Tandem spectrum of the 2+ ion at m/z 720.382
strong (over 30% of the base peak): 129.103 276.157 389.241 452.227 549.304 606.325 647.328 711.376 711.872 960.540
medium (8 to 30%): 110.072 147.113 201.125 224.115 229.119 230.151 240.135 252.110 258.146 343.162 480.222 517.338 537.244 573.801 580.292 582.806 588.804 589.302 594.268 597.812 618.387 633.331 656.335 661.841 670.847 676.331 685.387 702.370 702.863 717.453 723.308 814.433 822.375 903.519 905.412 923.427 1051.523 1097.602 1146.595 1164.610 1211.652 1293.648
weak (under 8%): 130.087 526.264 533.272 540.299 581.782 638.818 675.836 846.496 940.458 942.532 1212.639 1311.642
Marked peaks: {"imm. H": 110.072, "y1-H2O": 129.103, "y1-NH3": 130.087, "y1": 147.113, "a2": 201.125, "internal NH-CO": 224.115, "b2": 229.119, "internal TK": 230.151, "internal NH": 252.110, "y2-H2O": 258.146, "y2": 276.157, "b3": 343.162, "y3": 389.241, "a4": 452.227, "b4": 480.222, "y4": 517.338, "b10(2+)": 526.264, "b5": 537.244, "y10-H2O(2+)": 540.299, "y10(2+)": 549.304, "b11-H2O(2+)": 573.801, "b11(2+)": 582.806, "b6": 594.268, "y11-NH3(2+)": 597.812, "y11(2+)": 606.325, "y5": 618.387, "b12-NH3(2+)": 638.818, "b12(2+)": 647.328, "y12-H2O(2+)": 661.841, "y12(2+)": 670.847, "p-H2O(2+)": 711.376, "p-NH3(2+)": 711.872, "y6": 717.453, "b7": 723.308, "b8": 822.375, "y7": 846.496, "y8": 903.519, "b9-H2O": 905.412, "b9": 923.427, "y9-H2O": 942.532, "y9": 960.540, "b10": 1051.523, "y10": 1097.602, "b11-H2O": 1146.595, "b11": 1164.610, "y11": 1211.652, "b12": 1293.648}
Possible sequences:
1. VENHGGEVTKLEK, almost certain
Monoisotopic mass: 1438.7416 Da | Explained intensity: 88% | Cleavages seen: 12 of 12 | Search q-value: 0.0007 | Protein match: Small ribosomal subunit protein bS6 (rpsF, A0A1M6D3X8) | Termini: one end was not made by the enzyme

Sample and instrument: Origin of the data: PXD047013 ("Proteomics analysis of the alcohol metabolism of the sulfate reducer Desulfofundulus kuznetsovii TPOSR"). Biological source: Desulfofundulus sp. TPOSR. Conditions of this sample: strain: TPOSR (DSM 110707); genome: GCF_011393055.1; material: cells; treatment: lactate (20 mM) as electron donor; time: mid-exponential phase. The protease here was trypsin. These are HCD spectra acquired on Orbitrap Exploris 480.